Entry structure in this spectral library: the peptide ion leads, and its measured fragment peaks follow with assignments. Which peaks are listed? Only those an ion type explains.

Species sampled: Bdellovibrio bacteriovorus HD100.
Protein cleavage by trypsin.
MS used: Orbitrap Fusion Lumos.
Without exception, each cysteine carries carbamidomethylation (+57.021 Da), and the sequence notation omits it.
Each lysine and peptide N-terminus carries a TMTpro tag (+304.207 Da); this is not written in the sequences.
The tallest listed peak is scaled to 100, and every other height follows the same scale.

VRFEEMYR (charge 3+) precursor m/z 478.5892
{136.08, 69%} (immonium Y)
{175.12, 90%} (y1)
{280.70, 18%} (b2++)
{305.21, 20%} (intact tag)
{321.16, 39%} (y2-NH3)
{338.18, 32%} (y2)
{376.29, 12%} (a1)
{404.28, 42%} (b1)
{418.75, 18%} (b4++)
{452.20, 14%} (y3-NH3)
{469.22, 64%} (y3)
{483.27, 100%} (b5++)
{507.23, 15%} (y7-NH3++)
{515.74, 11%} (y7++)
{543.36, 45%} (b2-NH3)
{548.79, 49%} (b6++)
{580.25, 10%} (y4-H2O)
{598.26, 77%} (y4)
{709.29, 23%} (y5-H2O)
{727.31, 54%} (y5)
{874.37, 93%} (y6)
{965.54, 8%} (b5)
{1013.45, 62%} (y7-NH3)
{1096.58, 7%} (b6)
P(correct): 99%

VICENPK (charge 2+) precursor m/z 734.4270
{305.21, 17%} (intact tag)
{376.29, 26%} (a1)
{404.12, 2%} (int CEN)
{404.28, 63%} (b1)
{451.32, 14%} (y1)
{489.37, 3%} (a2)
{517.37, 24%} (b2)
{548.37, 100%} (y2)
{644.40, 2%} (y3-H2O)
{645.39, 3%} (y3-NH3)
{649.40, 4%} (a3)
{662.42, 18%} (y3)
{677.40, 12%} (b3)
{725.42, 6%} (precursor-H2O++)
{725.92, 11%} (precursor-NH3++)
{773.45, 2%} (y4-H2O)
{778.45, 8%} (a4)
{791.46, 10%} (y4)
{806.44, 24%} (b4)
{892.49, 6%} (a5)
{920.48, 54%} (b5)
{951.49, 22%} (y5)
{1047.54, 2%} (y6-NH3)
{1064.57, 26%} (y6)
P(correct): 99%